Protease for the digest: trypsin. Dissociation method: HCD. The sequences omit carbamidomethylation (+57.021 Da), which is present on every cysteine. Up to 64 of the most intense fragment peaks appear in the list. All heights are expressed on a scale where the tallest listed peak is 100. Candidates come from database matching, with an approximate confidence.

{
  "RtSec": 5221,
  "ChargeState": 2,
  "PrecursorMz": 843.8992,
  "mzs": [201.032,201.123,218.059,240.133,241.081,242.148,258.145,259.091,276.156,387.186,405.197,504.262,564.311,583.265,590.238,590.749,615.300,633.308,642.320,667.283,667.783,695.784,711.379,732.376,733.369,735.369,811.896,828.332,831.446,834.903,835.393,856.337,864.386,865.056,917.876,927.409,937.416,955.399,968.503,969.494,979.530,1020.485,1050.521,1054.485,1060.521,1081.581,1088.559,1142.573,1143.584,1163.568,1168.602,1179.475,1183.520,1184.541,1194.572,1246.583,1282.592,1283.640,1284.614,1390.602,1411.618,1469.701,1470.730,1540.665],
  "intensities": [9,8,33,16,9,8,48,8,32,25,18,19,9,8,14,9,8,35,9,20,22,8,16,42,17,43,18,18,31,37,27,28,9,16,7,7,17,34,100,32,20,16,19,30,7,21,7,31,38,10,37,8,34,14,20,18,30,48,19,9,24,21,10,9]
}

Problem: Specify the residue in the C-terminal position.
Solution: The residue is lysine (K).

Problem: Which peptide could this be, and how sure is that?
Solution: GCWDSIHVVEVQ[Deamidated]EK
Match confidence: 99%

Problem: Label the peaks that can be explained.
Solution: 276.156: y2, 405.197: y3, 504.262: y4, 633.308: y5, 732.376: y6, 831.446: y7, 968.503: y8, 1081.581: y9, 1168.602: y10, 1283.640: y11, 642.320: y11 2+, 1469.701: y12, 735.369: y12 2+, 218.059: b2, 856.337: b7, 955.399: b8, 1054.485: b9, 1183.520: b10, 1282.592: b11, 1411.618: b12, 1540.665: b13, 258.145: y2-H2O, 387.186: y3-H2O, 615.300: y5-H2O, 937.416: b8-H2O, 583.265: b10-H2O 2+, 927.409: a8, 834.903: precursor-H2O 2+, 835.393: precursor-NH3 2+, 201.123: SI internal, 241.081: Q[Deamidated]E-H2O internal, 259.091: Q[Deamidated]E internal